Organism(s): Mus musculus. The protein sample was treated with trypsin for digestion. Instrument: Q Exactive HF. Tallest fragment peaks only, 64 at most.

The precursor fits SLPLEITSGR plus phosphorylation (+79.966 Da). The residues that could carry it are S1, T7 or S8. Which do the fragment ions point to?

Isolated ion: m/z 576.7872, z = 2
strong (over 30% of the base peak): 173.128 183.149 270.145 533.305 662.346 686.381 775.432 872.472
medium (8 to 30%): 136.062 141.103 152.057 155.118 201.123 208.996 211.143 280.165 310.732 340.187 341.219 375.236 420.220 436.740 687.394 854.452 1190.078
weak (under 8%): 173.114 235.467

S1 bears the modification, and the peptide is S(ph)LPLEITSGR. Agreement with y5 at 533.305, y6 at 662.346 and y7 at 775.432 is found for S1 but not for T7. The evidence from y5 at 533.305, y6 at 662.346 and y7 at 775.432 fits S1 and not S8.

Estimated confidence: 99%
Annotation: y6 at 662.346, y7 at 775.432, y5 at 533.305, y8 at 872.472, y4 at 420.220, b3-H3PO4 at 280.165, int(PLE) at 340.187, y8 2+ at 436.740